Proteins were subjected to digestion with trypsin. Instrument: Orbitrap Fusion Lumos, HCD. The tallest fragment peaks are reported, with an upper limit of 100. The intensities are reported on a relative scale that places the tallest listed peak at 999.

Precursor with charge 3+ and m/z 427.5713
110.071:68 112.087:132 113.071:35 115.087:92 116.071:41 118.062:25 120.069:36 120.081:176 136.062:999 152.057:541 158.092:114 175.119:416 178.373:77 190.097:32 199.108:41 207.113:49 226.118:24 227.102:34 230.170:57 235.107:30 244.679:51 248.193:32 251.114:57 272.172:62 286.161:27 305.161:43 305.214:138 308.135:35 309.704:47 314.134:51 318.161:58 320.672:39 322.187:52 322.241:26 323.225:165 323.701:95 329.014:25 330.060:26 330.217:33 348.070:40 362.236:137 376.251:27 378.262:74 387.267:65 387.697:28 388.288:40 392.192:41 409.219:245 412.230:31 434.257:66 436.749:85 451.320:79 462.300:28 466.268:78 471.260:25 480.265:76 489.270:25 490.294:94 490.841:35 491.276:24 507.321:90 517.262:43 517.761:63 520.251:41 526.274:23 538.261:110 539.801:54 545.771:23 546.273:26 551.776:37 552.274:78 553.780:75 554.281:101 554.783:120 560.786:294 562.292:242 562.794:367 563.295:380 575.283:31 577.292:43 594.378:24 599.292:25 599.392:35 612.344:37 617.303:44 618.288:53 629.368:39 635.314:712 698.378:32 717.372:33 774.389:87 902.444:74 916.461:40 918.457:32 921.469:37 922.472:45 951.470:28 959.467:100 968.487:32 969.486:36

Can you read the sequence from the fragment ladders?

From precursor m/z 427.5713 and charge 3+, the neutral mass comes to 1279.692 Da.

y ladder, starting at 19.018 for water plus a proton, read from the C-terminus:
y1 175.119: +156.101 = R
y2 322.187: +147.068 = F
y3 409.219: +87.032 = S
y4 538.261: +129.042 = E
y5 635.314: +97.053 = P
Taking the last y ion from MH+ leaves 645.39 = an unresolved gap

b ions, from the N-terminus, starting at a proton (1.007):
b1 362.236: +361.229 = G with the terminal +304.21
b2 490.294: +128.058 = Q

From b 490.294, y 635.314 and the neutral mass: 156.10 = R

Peptide matched to the spectrum: [TMTpro]-GQRPESFR, computed mass 1279.696 Da.

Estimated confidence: 0.99
Peak assignments: 112.087 = imm. R-17, 120.081 = imm. F, 158.092 = y1-17, 175.119 = y1, 305.161 = y2-17, 305.214 = whole tag, 314.134 = int PES, 318.161 = y5(2+), 322.187 = y2, 323.701 = b3(2+), 362.236 = b1, 387.697 = y6-17(2+), 392.192 = y3-17, 409.219 = y3, 436.749 = b5(2+), 462.300 = a2, 471.260 = b6-18(2+), 480.265 = b6(2+), 490.294 = b2, 520.251 = y4-18, 538.261 = y4, 617.303 = y5-18, 618.288 = y5-17, 629.368 = b3-17, 635.314 = y5, 774.389 = y6-17, 902.444 = y7-17